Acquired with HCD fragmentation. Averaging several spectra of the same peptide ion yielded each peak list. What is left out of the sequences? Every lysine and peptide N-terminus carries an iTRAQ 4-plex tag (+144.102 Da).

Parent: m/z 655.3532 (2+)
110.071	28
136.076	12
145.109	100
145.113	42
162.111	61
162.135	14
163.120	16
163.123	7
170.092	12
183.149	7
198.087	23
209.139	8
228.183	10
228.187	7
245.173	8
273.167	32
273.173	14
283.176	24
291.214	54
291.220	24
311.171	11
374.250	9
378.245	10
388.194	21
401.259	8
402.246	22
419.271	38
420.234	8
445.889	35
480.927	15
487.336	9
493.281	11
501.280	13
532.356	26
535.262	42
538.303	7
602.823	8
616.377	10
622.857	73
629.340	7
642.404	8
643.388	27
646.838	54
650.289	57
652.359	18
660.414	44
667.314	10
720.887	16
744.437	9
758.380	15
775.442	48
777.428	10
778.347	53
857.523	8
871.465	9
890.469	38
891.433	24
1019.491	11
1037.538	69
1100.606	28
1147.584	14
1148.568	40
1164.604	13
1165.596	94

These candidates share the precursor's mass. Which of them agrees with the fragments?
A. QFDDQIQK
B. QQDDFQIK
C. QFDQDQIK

Candidate A. b and y ions matched in the spectrum: 14 for A, 6 for B and 10 for C.

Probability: 99%
Fragment annotation: y1 at 291.214 | y2 at 419.271 | y3 at 532.356 | y4 at 660.414 | y5 at 775.442 | y6 at 890.469 | y7 at 1037.538 | b1 at 273.167 | b2 at 420.234 | b3 at 535.262 | b4 at 650.289 | b5 at 778.347 | b6 at 891.433 | b7 at 1019.491 | y2-H2O at 401.259 | y2-NH3 at 402.246 | y4-H2O at 642.404 | y4-NH3 at 643.388 | a1 at 245.173 | p-NH3++ at 646.838 | intact tag at 145.109